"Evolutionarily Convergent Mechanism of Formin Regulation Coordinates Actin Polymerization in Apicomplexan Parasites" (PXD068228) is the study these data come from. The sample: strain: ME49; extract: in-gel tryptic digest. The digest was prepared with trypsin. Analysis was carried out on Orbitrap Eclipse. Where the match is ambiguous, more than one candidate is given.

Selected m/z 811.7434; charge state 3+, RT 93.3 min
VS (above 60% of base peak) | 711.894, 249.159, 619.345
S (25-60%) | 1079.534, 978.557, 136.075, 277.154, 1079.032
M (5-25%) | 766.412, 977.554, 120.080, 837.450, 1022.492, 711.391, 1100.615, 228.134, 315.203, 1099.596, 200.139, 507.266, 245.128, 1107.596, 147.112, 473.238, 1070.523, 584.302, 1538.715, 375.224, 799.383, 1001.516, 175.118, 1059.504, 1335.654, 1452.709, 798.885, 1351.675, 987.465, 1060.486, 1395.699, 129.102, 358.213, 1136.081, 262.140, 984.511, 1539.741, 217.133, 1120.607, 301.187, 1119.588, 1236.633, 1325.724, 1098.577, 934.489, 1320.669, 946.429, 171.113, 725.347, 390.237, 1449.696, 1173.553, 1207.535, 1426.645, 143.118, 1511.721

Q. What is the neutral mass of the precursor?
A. 2432.208 Da, where the mass equals 3 times (m/z − 1.00728).

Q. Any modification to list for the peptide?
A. No modifications to list.

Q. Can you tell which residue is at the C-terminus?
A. Lysine, symbol K.

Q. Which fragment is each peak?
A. 249.159: a2, 619.345: y5, 1079.534: y20^2 13C, 136.075: imm. Y, 277.154: b2, 1079.032: y20^2, 766.412: y6, 120.080: imm. F, 837.450: y7, 1022.492: y19^2, 245.128: FP internal, 147.112: y1, 473.238: PFLD internal, 1070.523: y20-NH3^2, 375.224: y3, 799.383: b15^2 13C, 1335.654: b13, 798.885: b15^2, 129.102: y1-H2O, 358.213: PFL internal, 262.140: y2, 984.511: y8, 217.133: FP-CO internal, 1119.588: b11, 725.347: b14^2, 390.237: b3, 1449.696: b14

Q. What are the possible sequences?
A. YLLAGRPSSSSTDNFAFPFLDK
Est. probability: 0.99